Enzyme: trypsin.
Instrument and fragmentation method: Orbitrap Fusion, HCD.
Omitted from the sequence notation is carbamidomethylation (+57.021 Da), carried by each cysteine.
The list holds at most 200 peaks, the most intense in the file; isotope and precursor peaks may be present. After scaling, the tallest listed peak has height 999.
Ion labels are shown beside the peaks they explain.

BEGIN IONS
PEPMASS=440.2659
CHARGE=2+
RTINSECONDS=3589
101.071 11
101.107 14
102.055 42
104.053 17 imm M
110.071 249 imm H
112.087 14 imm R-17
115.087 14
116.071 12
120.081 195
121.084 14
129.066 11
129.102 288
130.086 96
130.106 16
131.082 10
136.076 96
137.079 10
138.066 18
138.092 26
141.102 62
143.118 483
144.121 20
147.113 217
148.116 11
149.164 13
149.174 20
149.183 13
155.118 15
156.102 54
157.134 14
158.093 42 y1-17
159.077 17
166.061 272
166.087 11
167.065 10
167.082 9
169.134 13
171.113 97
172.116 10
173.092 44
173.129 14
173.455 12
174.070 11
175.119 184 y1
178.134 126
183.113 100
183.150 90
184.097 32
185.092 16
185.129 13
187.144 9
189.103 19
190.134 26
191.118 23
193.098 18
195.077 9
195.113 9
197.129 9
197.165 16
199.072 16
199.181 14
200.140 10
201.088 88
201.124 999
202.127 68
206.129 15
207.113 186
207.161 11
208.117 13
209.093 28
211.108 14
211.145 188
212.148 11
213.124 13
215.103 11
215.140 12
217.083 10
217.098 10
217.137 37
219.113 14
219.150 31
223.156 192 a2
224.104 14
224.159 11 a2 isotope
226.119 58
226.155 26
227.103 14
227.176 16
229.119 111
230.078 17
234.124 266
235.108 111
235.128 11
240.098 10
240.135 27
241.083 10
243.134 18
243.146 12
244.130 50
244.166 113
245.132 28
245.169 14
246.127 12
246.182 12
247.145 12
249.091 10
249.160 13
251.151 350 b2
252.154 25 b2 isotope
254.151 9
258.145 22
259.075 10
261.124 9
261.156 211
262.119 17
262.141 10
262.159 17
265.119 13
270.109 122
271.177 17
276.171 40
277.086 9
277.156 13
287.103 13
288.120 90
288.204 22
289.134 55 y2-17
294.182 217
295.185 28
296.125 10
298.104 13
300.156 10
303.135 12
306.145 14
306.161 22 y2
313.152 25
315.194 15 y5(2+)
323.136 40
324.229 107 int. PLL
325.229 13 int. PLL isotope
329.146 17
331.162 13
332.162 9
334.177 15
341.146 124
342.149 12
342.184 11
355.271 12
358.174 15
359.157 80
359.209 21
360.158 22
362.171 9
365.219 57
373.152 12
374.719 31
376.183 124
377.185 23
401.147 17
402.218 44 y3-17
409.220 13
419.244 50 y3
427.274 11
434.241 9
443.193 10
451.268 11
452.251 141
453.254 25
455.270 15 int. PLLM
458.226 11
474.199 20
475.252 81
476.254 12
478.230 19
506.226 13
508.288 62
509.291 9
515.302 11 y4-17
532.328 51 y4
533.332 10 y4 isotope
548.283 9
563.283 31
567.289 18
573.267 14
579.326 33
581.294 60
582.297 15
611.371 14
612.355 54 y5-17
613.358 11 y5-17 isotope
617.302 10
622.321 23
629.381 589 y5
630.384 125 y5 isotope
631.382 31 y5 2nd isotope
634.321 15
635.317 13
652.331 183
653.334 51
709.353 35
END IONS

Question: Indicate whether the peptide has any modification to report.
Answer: Nope.

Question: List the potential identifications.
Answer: LHPLLMR
Confidence: 0.98
Looks chimeric with: DLAESAFK, 2+, precursor 440.72. Ions: y1 147.113, b2 229.119, y2 294.182, b3 300.156, y3 365.219, y4 452.251, y5 581.294, y6 652.331